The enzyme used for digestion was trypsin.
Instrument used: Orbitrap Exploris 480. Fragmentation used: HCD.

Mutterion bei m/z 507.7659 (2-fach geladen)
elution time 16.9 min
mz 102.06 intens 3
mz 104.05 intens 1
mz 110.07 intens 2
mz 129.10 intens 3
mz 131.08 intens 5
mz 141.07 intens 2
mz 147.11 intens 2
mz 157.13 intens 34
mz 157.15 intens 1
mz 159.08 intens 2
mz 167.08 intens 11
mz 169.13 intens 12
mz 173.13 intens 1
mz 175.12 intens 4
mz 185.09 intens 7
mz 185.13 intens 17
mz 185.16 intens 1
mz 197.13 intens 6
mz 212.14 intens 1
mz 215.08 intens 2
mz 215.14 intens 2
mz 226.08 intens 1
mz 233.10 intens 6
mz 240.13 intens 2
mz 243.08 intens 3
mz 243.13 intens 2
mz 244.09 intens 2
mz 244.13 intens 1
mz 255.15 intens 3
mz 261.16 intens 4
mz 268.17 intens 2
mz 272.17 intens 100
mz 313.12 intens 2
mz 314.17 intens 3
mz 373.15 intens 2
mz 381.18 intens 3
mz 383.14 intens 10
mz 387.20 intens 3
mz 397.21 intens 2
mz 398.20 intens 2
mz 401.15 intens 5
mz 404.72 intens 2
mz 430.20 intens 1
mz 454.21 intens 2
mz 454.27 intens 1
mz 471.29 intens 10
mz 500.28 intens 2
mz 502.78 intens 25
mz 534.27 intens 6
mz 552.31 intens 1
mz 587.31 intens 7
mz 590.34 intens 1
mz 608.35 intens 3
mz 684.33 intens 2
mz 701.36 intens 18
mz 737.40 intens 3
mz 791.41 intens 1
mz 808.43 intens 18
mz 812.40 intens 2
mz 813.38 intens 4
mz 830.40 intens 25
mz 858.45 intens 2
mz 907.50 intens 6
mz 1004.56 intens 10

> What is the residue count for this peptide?
9 residues.

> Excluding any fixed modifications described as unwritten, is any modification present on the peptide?
No, none.

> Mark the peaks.
y1	175.12
y2	272.17
y3	387.20
y4	500.28
y5	587.31
y6	701.36
y7	830.40
b2	185.13
b3	314.17
y2-NH3	255.15
y6-NH3	684.33
y7-H2O	812.40
y7-NH3	813.38
a2	157.13
int LE-CO	215.14
int EN-H2O	226.08
int LE	243.13
int EN	244.09
int NSLD	430.20
E immonium	102.06

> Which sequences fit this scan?
1) ALENSLDPR - 0.99
Looks chimeric with: EMGTVPVAEHPLNK, charge 3, m/z 507.93; its peaks: y1 147.11, y2 261.16, y4 471.29, y5 608.35, y6 737.40, y7 808.43, y8 907.50, y9 1004.56